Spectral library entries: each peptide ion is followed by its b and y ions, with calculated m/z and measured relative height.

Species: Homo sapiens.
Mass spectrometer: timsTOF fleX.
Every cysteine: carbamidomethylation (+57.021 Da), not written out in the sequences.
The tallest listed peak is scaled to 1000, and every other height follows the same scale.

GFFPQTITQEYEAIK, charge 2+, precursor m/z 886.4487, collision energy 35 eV
260.197/572 "y2"
331.234/1000 "y3"
352.166/447 "b3"
449.218/395 "b4"
460.277/434 "y4"
577.277/428 "b5"
623.340/138 "y5"
678.325/303 "b6"
752.383/592 "y6"
791.409/316 "b7"
880.441/553 "y7"
892.456/631 "b8"
981.489/855 "y8"
1020.515/322 "b9"
1094.573/230 "y9"
1149.557/138 "b10"
1195.620/362 "y10"
1312.621/401 "b11"
1323.679/342 "y11"
1420.732/342 "y12"
1625.785/303 "b14"

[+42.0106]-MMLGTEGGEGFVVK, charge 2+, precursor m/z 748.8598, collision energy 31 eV
246.181/389 "y2"
305.099/469 "b2"
345.250/302 "y3"
418.183/1000 "b3"
475.204/907 "b4"
492.318/346 "y4"
549.340/278 "y5"
576.252/698 "b5"
678.382/716 "y6"
705.295/321 "b6"
735.404/352 "y7"
762.316/302 "b7"
792.425/679 "y8"
819.338/469 "b8"
921.468/457 "y9"
948.380/265 "b9"
1005.402/629 "b10"
1022.515/963 "y10"
1079.537/685 "y11"
1152.470/364 "b11"
1192.621/290 "y12"
1251.538/346 "b12"
1323.661/383 "y13"

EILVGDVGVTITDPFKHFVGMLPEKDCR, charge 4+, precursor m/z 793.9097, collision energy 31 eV
243.134/472 "b2"
356.218/611 "b3"
627.335/1000 "b6"
707.314/843 "y5"
804.367/287 "y6"
911.491/629 "b17++"
988.479/769 "y16++"
1224.114/648 "y21++"
1273.648/83 "y22++"

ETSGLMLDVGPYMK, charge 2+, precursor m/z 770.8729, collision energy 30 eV
278.153/583 "y2"
538.269/500 "y4"
595.291/119 "y5"
619.276/595 "b6"
694.359/583 "y6"
732.360/417 "b7"
809.386/714 "y7"
922.470/762 "y8"
946.455/1000 "b9"
1003.477/607 "b10"
1053.511/667 "y9"
1166.595/536 "y10"

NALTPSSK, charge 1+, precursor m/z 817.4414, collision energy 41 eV
321.177/324 "y3"
400.219/204 "b4"
418.230/1000 "y4"
497.272/102 "b5"
519.277/472 "y5"
632.361/463 "y6"

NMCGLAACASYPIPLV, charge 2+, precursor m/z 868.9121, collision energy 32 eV
406.121/977 "b3"
441.307/694 "y4"
538.360/541 "y5"
576.227/635 "b5"
718.301/824 "b7"
859.492/871 "y8"
878.332/988 "b8"
949.369/1000 "b9"
1090.560/518 "y10"
1199.464/271 "b11"
1409.601/765 "b13"

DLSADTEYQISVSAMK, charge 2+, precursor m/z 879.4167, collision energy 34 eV
436.222/358 "y4"
502.214/657 "b5"
603.262/1000 "b6"
622.323/896 "y6"
732.305/761 "b7"
735.407/433 "y7"
1026.529/836 "y9"
1371.646/343 "y12"

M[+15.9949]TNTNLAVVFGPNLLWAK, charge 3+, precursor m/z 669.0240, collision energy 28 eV
249.090/830 "b2"
404.229/472 "y3"
517.313/330 "y4"
523.295/1000 "y9++"
691.308/623 "b6"
744.440/368 "y6"
762.345/613 "b7"
841.493/340 "y7"
861.413/491 "b8"
898.515/670 "y8"
960.482/387 "b9"
1045.583/424 "y9"
1144.651/358 "y10"
1164.572/207 "b11"
1243.720/443 "y11"

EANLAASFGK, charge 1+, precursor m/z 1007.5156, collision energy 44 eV
438.235/589 "y4"
499.251/1000 "b5"
580.309/945 "y6"
657.320/493 "b7"
693.393/753 "y7"
804.389/699 "b8"
861.410/562 "b9"

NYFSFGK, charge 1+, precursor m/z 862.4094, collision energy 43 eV
351.203/896 "y3"
425.182/233 "b3"
438.235/1000 "y4"
512.214/756 "b4"
585.303/477 "y5"
659.282/896 "b5"

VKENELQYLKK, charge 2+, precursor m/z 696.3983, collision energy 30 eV
551.355/500 "y4"
792.498/672 "y6"
841.441/1000 "b7"
1035.583/879 "y8"
1245.684/879 "b10"

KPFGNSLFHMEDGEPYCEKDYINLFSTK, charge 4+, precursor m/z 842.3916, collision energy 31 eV
482.261/542 "y4"
580.289/1000 "b10++"
702.324/664 "b12++"
709.388/523 "y6"
795.356/93 "b14++"
822.472/580 "y7"
843.883/318 "b15++"
889.427/916 "y14++"
925.414/701 "b16++"
1100.562/580 "y9"
1104.494/365 "y18++"
1228.657/290 "y10"

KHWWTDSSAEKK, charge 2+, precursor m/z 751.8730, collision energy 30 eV
266.161/835 "b2"
275.208/1000 "y2"
452.240/843 "b3"
638.320/426 "b4"
649.352/443 "y6"
854.394/730 "b6"
865.426/861 "y8"
1228.538/226 "b10"
1237.585/426 "y10"